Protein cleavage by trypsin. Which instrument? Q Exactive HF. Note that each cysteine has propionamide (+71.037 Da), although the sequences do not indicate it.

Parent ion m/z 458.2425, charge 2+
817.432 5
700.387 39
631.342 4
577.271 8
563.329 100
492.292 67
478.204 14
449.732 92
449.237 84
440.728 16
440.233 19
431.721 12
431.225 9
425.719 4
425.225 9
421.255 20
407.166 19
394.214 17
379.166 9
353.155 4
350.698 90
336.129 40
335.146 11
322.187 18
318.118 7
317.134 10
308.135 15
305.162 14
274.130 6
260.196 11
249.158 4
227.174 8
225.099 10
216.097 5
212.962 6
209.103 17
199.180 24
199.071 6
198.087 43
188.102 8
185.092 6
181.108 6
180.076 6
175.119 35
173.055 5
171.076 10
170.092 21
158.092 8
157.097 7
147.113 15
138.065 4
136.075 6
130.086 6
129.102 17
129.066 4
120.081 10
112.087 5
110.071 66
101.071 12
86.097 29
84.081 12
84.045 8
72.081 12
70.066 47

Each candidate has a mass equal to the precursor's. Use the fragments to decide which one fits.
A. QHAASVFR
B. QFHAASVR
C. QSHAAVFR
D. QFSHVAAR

Choice C, QSHAAVFR.

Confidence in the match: high
Fragment ions: 563.329 -> y5; 449.732 -> parent-NH3^2; 350.698 -> y6^2; 449.237 -> parent-H2O^2; 492.292 -> y4; 110.071 -> immonium H; 198.087 -> b2-H2O; 336.129 -> b3-NH3; 700.387 -> y6; 175.119 -> y1; 421.255 -> y3; 407.166 -> b4-NH3; 322.187 -> y2; 209.103 -> int HA; 394.214 -> y7^2; 478.204 -> b5-NH3; 305.162 -> y2-NH3; 101.071 -> a1; 72.081 -> immonium V; 335.146 -> b3-H2O; 225.099 -> int SH; 120.081 -> immonium F; 84.045 -> immonium Q-NH3; 158.092 -> y1-NH3; 188.102 -> a2; 577.271 -> b6-NH3; 199.071 -> b2-NH3; 181.108 -> int HA-CO; 112.087 -> immonium R-NH3; 216.097 -> b2; 353.155 -> b3